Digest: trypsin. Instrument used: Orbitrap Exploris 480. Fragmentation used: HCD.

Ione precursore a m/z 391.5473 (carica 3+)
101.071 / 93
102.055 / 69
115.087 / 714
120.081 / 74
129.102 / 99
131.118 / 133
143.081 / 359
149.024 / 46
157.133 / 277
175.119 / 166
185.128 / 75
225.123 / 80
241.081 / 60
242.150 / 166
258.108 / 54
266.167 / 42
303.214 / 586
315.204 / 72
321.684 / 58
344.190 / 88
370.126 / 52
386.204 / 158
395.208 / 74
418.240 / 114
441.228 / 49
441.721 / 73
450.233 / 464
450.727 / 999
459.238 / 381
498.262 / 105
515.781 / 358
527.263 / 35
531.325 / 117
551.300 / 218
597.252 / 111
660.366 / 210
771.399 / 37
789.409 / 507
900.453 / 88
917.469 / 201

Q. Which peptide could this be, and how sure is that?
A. AAIQEELDKR [99%]

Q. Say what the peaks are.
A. {"101.07": "imm. Q", "102.06": "imm. E", "115.09": "a(2)", "143.08": "b(2)", "157.13": "int AI-CO", "175.12": "y(1)", "185.13": "int AI", "242.15": "int IQ", "258.11": "int QE", "266.17": "y(4)²⁺", "303.21": "y(2)", "321.68": "y(5)-H2O²⁺", "344.19": "y(8)³⁺", "386.20": "y(6)-H2O²⁺", "395.21": "y(6)²⁺", "418.24": "y(3)", "450.23": "y(7)-H2O²⁺", "450.73": "y(7)-NH3²⁺", "459.24": "y(7)²⁺", "515.78": "y(8)²⁺", "531.33": "y(4)", "551.30": "y(9)²⁺", "660.37": "y(5)", "771.40": "y(6)-H2O", "789.41": "y(6)", "917.47": "y(7)"}